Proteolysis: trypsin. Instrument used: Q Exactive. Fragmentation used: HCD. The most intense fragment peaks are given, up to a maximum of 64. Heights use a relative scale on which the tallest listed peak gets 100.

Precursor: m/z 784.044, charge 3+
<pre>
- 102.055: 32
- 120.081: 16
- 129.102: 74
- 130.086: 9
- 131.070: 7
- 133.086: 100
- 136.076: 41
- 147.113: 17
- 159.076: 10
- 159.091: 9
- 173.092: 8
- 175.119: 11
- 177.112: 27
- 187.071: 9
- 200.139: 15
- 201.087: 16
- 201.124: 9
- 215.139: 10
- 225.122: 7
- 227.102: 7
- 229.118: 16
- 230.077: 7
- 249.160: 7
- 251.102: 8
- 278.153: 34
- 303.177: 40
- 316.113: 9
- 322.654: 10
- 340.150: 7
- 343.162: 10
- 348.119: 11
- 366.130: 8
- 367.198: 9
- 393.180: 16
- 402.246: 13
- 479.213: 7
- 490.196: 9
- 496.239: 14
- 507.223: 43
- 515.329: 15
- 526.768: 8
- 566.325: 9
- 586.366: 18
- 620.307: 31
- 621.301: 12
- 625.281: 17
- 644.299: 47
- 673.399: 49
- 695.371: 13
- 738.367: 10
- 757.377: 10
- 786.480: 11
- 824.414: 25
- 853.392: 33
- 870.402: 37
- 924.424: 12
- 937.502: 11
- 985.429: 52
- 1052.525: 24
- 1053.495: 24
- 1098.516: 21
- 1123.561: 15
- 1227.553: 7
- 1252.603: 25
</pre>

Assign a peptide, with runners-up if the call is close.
{"KAPPTAEELDAELDSYINDMK": "99%"}

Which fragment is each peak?
129.10 y(1)-18, 985.43 y(8), 507.22 y(4), 136.08 imm Y, 870.40 y(7), 278.15 y(2), 102.06 imm E, 620.31 y(5), 1252.60 b(12), 824.41 b(8), 1052.53 b(10), 1098.52 y(9), 147.11 y(1), 625.28 int. PPTAEE, 393.18 y(3), 1123.56 b(11), 200.14 b(2), 496.24 int. PPTAE, 695.37 b(7), 348.12 int. DSY-18, 937.50 b(9), 343.16 int. IND, 316.11 int. DAE, 566.33 b(6), 367.20 int. APPT, 130.09 y(1)-17, 490.20 y(4)-17, 526.77 b(10)^2+, 366.13 int. DSY, 1227.55 y(10), 479.21 int. LDSY